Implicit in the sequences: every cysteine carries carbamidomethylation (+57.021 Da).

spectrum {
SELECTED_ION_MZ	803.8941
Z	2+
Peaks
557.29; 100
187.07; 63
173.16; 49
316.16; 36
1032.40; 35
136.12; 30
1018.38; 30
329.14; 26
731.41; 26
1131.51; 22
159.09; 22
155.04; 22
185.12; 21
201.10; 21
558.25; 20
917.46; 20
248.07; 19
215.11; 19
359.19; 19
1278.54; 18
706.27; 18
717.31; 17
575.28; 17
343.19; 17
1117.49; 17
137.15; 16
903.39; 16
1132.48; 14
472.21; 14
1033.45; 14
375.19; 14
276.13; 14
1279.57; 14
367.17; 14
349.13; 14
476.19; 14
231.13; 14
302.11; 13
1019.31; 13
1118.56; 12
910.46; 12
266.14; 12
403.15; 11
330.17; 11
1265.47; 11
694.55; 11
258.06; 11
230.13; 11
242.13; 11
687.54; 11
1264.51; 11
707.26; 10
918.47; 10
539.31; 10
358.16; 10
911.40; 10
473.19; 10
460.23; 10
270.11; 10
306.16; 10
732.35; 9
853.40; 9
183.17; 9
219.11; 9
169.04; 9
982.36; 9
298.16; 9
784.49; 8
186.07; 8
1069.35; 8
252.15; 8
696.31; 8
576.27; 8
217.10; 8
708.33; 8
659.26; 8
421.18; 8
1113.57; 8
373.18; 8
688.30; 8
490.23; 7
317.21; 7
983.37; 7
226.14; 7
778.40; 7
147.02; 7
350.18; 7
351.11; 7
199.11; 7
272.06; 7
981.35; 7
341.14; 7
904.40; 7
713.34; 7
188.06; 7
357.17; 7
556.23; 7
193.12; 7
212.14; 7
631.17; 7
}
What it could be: {"TIQFVDWCPTGFK(+8.01)": 0.99}
Elemental formula: C69[13C]6H107N15[15N]2O20S
Calculated mass: 1605.7741 Da
Error: -0.3 ppm
Explained intensity: 35%
Assignments: 155.04: y1+; 159.09: imm(W); 187.07: a2+; 215.11: b2+; 302.11: y2+; 341.14: y3-H2O+; 343.19: b3+; 359.19: y3+; 460.23: y4+; 472.21: b4-H2O+; 490.23: b4+; 539.31: y5-H2O+; 557.29: y5+; 558.25: y5+ M+1; 717.31: y6+; 903.39: y7+; 904.40: y7+ M+1; 1018.38: y8+; 1019.31: y8+ M+1; 1032.40: b8-H2O+; 1117.49: y9+; 1118.56: y9+ M+1; 1264.51: y10+

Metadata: The sample was obtained from Homo sapiens. The mass spectrometer used for acquisition was Orbitrap Fusion. Fragment m/z values are accurate only to about 0.5.